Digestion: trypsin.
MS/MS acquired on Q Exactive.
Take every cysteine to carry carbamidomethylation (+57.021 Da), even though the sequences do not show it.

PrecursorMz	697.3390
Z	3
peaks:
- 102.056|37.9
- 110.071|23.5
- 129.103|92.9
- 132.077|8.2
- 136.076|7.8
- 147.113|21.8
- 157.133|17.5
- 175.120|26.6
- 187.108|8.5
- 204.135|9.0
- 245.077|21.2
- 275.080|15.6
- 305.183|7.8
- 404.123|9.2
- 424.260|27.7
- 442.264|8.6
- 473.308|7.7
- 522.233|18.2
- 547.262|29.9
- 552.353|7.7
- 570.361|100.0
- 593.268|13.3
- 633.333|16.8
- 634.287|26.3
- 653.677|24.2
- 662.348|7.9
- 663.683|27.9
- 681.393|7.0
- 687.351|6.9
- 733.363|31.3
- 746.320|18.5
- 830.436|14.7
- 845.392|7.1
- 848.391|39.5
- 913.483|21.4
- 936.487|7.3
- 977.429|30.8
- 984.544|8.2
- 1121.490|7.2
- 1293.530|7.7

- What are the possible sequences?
  1. RQFDSVDEEADVEPPTKK, probability 99%

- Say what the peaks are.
    570.36 y5
  129.10 y1-H2O
  848.39 b7
  102.06 immonium E
  733.36 b6
  977.43 b8
  547.26 b4
  634.29 b5
  147.11 y1
  984.54 y9
  473.31 y4
  552.35 y5-H2O
  681.39 y6-H2O